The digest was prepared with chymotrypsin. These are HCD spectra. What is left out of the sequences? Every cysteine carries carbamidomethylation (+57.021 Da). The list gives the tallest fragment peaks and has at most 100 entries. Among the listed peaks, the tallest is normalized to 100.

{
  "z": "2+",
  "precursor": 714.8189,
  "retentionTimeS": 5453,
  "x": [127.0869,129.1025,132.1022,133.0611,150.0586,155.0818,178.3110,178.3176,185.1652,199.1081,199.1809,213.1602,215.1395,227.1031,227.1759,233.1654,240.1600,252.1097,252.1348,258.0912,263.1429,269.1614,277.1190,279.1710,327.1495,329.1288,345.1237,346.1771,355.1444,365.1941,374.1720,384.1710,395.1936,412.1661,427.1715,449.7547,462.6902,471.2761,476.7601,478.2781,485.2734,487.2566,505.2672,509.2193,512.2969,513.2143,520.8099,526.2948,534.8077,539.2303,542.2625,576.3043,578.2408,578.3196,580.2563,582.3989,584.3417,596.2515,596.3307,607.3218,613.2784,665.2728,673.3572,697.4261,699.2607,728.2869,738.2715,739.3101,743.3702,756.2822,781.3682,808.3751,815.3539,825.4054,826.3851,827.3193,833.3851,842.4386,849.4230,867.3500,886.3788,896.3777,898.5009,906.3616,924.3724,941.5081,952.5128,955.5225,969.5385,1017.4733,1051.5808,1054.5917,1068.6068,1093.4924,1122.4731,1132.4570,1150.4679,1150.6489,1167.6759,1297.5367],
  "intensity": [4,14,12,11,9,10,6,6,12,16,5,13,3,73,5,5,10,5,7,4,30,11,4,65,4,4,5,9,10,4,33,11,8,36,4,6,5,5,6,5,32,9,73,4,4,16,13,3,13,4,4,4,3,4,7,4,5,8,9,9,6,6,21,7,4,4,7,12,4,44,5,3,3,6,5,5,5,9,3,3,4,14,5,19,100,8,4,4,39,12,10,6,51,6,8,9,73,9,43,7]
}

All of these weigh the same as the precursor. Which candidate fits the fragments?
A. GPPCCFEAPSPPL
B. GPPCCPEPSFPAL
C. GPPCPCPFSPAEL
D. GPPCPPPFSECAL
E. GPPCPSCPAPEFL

E; GPPCPSCPAPEFL. The b and y ion matches total 6 for A, 6 for B, 7 for C, 7 for D and 16 for E.

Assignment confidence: confident, 99%
Explained peaks:
- 127.0869: a2
- 132.1022: y1
- 155.0818: b2
- 199.1081: internal PE-CO
- 227.1031: internal PE
- 252.1348: b3
- 258.0912: internal PC
- 277.1190: internal EF
- 279.1710: y2
- 329.1288: internal CPA
- 345.1237: internal CPS
- 355.1444: internal PPC
- 374.1720: internal PEF
- 384.1710: a4
- 395.1936: internal PAPE
- 412.1661: b4
- 487.2566: y4-H2O
- 505.2672: y4
- 509.2193: b5
- 513.2143: internal PSCPA
- 539.2303: internal PPCPS
- 542.2625: internal PAPEF
- 576.3043: y5
- 578.2408: b6-H2O
- 596.2515: b6
- 673.3572: y6
- 699.2607: internal PPCPSC
- 728.2869: a7
- 738.2715: b7-H2O
- 756.2822: b7
- 833.3851: y7
- 896.3777: a9
- 906.3616: b9-H2O
- 924.3724: b9
- 1017.4733: y9
- 1122.4731: a11
- 1132.4570: b11-H2O
- 1150.4679: b11
- 1297.5367: b12